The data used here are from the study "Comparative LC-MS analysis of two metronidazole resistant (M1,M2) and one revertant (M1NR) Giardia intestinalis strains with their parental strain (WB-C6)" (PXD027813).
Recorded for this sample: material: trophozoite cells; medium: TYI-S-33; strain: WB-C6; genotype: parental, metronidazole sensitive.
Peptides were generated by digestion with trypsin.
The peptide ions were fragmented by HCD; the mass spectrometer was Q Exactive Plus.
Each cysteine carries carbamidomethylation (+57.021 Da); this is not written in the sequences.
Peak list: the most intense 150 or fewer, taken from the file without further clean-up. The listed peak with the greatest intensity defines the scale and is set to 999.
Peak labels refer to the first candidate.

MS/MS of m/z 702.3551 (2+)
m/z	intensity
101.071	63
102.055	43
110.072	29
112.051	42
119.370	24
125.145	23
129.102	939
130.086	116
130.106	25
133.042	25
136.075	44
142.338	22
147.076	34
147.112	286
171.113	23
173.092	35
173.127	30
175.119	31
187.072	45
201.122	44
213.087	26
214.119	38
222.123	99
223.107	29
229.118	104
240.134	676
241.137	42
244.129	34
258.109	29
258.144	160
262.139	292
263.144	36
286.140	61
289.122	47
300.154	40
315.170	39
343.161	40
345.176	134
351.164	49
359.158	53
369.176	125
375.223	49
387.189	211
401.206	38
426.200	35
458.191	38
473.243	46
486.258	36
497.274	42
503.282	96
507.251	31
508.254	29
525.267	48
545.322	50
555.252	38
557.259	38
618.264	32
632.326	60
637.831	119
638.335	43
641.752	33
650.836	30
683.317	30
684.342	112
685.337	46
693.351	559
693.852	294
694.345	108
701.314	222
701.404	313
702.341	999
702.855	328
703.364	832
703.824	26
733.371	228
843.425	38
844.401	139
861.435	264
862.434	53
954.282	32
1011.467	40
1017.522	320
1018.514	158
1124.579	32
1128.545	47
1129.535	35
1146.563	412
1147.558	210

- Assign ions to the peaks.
  y1 = 147.112, y2 = 262.139, y3 = 375.223, y4 = 503.282, y5 = 632.326, y6 = 733.371, y7 = 861.435, y9 = 1017.522, y10 = 1146.563, y11^2+ = 637.831, b2 = 258.144, b3 = 387.189, y1-18 = 129.102, y1-17 = 130.086, y2-18 = 244.129, y4-17 = 486.258, y7-18 = 843.425, y7-17 = 844.401, y10-18 = 1128.545, b2-18 = 240.134, b3-18 = 369.176, b4-18 = 426.200, b5-18 = 525.267, b9-18 = 1011.467, a1 = 102.055, parent-18^2+ = 693.351, EG internal = 187.072, ID-28 internal = 201.122, ID internal = 229.118, EQ internal = 258.109, EGV internal = 286.140, QTE internal = 359.158, Imm-Q = 101.071, y1-18 M+1 = 130.106, b2-18 M+1 = 241.137, y2 M+1 = 263.144, y11^2+ M+1 = 638.335, parent-18^2+ M+1 = 693.852, y7 M+1 = 862.434, y10 M+1 = 1147.558

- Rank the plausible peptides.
  EKEGVQTEQIDK
Certainty: 0.99

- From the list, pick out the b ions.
  b2 and b3.

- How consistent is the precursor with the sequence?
  The deviation from the calculated m/z of 702.3543 is +1.2 ppm.

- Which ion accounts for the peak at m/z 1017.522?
  m/z 1017.522, ion y9, the last 9 residues (GVQTEQIDK), charge 1+.

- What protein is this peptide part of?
  Coiled-coil protein (GL50803_003409, A8BCK3, Giardia intestinalis), residues 122 to 133.